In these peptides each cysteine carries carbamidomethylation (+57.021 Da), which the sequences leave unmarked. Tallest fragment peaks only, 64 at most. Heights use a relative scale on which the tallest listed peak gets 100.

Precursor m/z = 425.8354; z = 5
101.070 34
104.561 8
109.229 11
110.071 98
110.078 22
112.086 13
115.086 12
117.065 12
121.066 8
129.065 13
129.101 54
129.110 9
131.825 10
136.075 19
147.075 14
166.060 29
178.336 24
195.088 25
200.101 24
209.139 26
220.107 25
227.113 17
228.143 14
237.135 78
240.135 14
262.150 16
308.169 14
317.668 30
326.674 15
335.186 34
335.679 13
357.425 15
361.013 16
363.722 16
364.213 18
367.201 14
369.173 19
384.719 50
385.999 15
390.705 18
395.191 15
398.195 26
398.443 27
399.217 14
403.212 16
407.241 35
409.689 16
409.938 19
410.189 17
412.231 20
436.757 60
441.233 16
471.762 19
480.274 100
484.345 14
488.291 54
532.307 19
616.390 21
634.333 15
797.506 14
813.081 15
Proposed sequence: VHGLSKEQTSVSGAQKGRKQ
Probability correct: 0.90
PTMs: none; Molecular formula: C88H153N31O30; Calculated mass: 2124.1400 Da; Error: +0.3 ppm; Share of listed intensity explained: 42%; From protein: Semenogelin-1 (SEMG1, P04279); Location: 168-187; Observed mass: 2124.141 Da; Order not fixed by the main ion series: V1-H2, G3-L4, S5-V11, G13-Q15, G17-K19
Assigned peaks:
Imm-Q: 101.070
Imm-H: 110.071
Imm-R-NH3: 112.086
y1-H2O: 129.065
y1: 147.075
a2: 209.139
b2: 237.135
internal HGL: 308.169
y6-NH3++: 364.213
b7-H2O++: 367.201
b4: 407.241
y8++: 436.757
y9-NH3++: 471.762
y9++: 480.274
y4: 488.291
y5: 616.390

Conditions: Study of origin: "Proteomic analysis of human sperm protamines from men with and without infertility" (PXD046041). The origin of the sample is Homo sapiens. Sample details: material: sperm; extract: acid-extracted protamines, gel bands of protamine 1 and 2. The protease used was chymotrypsin. The instrument in this experiment was Orbitrap Fusion Lumos.